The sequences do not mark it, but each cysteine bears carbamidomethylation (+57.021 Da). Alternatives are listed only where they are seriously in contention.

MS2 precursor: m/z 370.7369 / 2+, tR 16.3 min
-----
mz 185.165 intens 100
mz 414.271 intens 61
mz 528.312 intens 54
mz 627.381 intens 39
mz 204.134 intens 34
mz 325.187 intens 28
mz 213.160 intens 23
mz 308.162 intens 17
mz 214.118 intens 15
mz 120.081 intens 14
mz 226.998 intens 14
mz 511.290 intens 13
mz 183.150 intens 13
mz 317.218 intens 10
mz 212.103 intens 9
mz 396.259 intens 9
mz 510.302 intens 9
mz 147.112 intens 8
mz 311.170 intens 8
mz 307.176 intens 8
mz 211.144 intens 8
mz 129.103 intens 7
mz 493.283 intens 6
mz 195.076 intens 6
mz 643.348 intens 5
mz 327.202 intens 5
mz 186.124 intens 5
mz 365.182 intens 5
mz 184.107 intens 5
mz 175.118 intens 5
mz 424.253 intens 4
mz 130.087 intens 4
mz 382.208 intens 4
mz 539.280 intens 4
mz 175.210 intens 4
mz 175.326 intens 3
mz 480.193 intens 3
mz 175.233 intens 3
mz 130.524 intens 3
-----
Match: IVNPIGK (secure)
Modifications: none
Calculated monoisotopic mass: 739.4592 Da
Precursor mass error: +0.0 ppm
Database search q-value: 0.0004
From protein: Serpin A12 (SERPINA12, Q8IW75)
Residues: 408-414
Taxon: Homo sapiens
Measured neutral mass: 739.459 Da
Order not fixed by the main ion series: none
Peak annotations: 129.103 (y1-H2O); 130.087 (y1-NH3); 147.112 (y1); 183.150 (int PI-CO); 184.107 (int NP-CO); 185.165 (a2); 186.124 (y2-H2O); 204.134 (y2); 211.144 (int PI); 212.103 (int NP); 213.160 (b2); 214.118 (int VN); 311.170 (int VNP); 317.218 (y3); 325.187 (int NPI); 327.202 (b3); 382.208 (int NPIG); 396.259 (y4-H2O); 414.271 (y4); 424.253 (b4); 511.290 (y5-NH3); 528.312 (y5); 627.381 (y6)

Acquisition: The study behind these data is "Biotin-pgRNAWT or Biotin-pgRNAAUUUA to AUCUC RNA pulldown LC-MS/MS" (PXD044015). Species: Homo sapiens. Biotinylated pgRNA (wild type or ARE mutant) on streptavidin beads incubated with cell lysate, eluted with biotin; urea digestion, C18 StageTip desalting; Orbitrap Exploris 480 with FAIMS Pro, DDA proteomics. Digestion protease: trypsin. Spectra were acquired by HCD fragmentation; the instrument was Orbitrap Exploris 480.